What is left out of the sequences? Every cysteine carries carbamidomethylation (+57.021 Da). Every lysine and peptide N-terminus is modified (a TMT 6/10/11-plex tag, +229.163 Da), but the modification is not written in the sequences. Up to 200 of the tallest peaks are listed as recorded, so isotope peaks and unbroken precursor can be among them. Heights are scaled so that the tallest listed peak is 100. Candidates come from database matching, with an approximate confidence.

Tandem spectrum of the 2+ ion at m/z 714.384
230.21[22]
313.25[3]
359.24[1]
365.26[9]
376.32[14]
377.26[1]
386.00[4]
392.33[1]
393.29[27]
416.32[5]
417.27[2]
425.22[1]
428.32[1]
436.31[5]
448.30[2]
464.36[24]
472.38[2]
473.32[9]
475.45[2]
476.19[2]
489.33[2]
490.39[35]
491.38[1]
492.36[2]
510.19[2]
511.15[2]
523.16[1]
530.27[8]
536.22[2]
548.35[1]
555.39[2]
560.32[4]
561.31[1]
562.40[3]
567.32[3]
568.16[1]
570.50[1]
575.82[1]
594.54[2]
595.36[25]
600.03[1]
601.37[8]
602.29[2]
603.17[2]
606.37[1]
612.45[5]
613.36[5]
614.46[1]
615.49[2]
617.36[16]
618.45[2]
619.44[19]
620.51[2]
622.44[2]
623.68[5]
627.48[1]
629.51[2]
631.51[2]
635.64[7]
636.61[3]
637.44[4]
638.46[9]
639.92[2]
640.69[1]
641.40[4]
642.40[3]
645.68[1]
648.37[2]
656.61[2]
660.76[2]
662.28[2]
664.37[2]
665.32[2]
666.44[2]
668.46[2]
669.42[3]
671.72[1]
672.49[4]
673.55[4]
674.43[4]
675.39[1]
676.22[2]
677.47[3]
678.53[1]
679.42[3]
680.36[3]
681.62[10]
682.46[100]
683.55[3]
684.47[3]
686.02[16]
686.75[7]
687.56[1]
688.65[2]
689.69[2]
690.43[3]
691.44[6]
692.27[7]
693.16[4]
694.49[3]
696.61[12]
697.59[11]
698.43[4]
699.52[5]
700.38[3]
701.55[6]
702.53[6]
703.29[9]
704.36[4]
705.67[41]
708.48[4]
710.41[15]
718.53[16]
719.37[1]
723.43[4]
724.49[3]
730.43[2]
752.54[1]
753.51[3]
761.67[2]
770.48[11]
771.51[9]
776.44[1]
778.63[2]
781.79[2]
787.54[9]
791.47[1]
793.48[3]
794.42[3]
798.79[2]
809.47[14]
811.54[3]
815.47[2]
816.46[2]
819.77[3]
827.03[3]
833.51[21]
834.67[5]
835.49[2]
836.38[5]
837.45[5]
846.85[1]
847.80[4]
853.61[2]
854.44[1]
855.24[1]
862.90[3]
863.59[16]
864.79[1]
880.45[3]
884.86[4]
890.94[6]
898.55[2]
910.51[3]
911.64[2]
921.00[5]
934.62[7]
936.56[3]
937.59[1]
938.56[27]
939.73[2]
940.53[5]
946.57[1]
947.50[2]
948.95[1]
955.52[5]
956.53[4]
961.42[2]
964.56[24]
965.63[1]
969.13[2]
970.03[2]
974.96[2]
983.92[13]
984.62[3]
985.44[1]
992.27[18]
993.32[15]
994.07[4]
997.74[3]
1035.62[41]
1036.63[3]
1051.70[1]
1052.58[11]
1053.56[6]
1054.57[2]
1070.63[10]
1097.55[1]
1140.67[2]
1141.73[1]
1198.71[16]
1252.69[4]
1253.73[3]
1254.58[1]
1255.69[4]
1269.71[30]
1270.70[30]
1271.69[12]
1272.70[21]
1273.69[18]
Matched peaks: a1 365.26 | y1 376.32 | y1 isotope 377.26 | b1 393.29 | a2 436.31 | b2 464.36 | y2-H2O 472.38 | y2-NH3 473.32 | y2 490.39 | y2 isotope 491.38 | a3 567.32 | b3 595.36 | y3-H2O 601.37 | y3-H2O isotope 602.29 | y3 619.44 | y3 isotope 620.51 | a4 682.46 | prec-H2O++ 705.67 | b4 710.41 | y4 718.53 | y4 isotope 719.37 | b5 809.47 | y5-H2O 815.47 | y5 833.51 | y5 isotope 834.67 | b6 938.56 | b6 isotope 939.73 | y6 964.56 | y6 isotope 965.63 | y7 1035.62 | y7 isotope 1036.63 | b7 1052.58 | b7 isotope 1053.56
Putative peptide: YAMDVENK - 0.99
Modified residues: only the fixed ones
Elemental formula: C57[13C]8H104N12[15N]2O19S
Matched intensity: 41%
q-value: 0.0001
Protein: tRNA (cytosine(38)-C(5))-methyltransferase (TRDMT1, O14717)
Position in protein: 197-204
Protein's organism: Homo sapiens

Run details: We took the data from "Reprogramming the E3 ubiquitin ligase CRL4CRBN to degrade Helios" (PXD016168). Taxon: Homo sapiens. Sample details: run type: fraction series; strain: Jurkat; material: cells; health: T-cell acute lymphoblastic leukemia cell line; time: 4 hours; tmt channels: vehicle (DMSO) x3, ALV1 1 µM, ALV2 1 µM; fraction: 11. The proteins had been digested by trypsin. Run on Orbitrap Fusion Lumos, fragmented with CID. Fragments were measured at unit resolution, so match them within 0.5 m/z.